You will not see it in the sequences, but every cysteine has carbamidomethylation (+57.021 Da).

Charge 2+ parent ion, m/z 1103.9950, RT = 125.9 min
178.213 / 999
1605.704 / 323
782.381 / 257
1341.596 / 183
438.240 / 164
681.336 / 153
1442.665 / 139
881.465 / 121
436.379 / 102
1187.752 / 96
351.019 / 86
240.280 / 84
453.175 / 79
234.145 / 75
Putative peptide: GDTNTIYTNCWVTGWGFSK
Probability: 90%
PTMs: only the fixed ones; Molecular formula: C99H139N25O31S; Calculated mass: 2205.9790 Da; Precursor mass error: -1.6 ppm; Explained intensity: 49%; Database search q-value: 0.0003
What each peak is: [(234.145, "y2 +SK"), (438.240, "y4 +GF"), (681.336, "y6 +GW"), (782.381, "y7 +T"), (881.465, "y8 +V"), (1341.596, "y11 +NCW"), (1442.665, "y12 +T"), (1605.704, "y13 +Y")]

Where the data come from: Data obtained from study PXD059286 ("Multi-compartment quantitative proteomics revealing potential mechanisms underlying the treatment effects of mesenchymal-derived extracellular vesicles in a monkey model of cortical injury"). Biological source: Macaca mulatta. Sample conditions: material: depleted plasma; health: cortical injury of primary motor cortex; time: 14 days after injury (before second infusion). Digested with trypsin. Instrument: Orbitrap Fusion Lumos (fragmentation by HCD).